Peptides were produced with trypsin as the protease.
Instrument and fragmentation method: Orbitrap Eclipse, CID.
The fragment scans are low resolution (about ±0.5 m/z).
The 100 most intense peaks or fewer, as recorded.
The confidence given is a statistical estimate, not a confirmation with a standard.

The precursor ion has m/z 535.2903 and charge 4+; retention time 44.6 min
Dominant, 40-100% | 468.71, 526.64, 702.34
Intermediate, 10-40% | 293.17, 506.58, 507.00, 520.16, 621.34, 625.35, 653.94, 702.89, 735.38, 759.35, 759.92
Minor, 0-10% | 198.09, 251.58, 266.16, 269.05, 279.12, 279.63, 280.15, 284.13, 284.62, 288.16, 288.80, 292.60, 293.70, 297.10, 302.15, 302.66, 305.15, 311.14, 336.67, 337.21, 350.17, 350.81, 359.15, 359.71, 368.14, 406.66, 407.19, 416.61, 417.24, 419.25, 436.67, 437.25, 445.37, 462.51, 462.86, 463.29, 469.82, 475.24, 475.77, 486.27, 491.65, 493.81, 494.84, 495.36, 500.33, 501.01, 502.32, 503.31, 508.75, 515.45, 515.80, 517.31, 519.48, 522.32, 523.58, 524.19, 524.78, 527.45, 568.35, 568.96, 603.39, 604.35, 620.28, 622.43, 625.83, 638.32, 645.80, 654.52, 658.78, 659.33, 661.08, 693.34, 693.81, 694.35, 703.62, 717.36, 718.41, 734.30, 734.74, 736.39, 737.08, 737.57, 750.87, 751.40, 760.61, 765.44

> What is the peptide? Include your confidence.
(+304.21)-NTTNPGNSVHLPRPSSR
Estimated confidence: 0.99

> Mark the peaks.
b1	419.25
y13^3	468.71
y8^2	475.24
y14^3	506.58
b2	520.16
y9^2	524.78
y10^2	568.35
b3-H2O	603.39
b3-H2O M+1	604.35
b3	621.34
b3 M+1	622.43
y11^2	625.35
y12^2	653.94
y13^2	702.34
b4	735.38
b4 M+1	736.39
y14^2	759.35

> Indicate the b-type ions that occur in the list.
b1, b2, b3 and b4.

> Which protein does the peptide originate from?
D-alanyl-D-alanine carboxypeptidase (KY5_7901, A0A291QMI9), residues 237 to 253.

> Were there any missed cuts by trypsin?
Missed cleavages: none.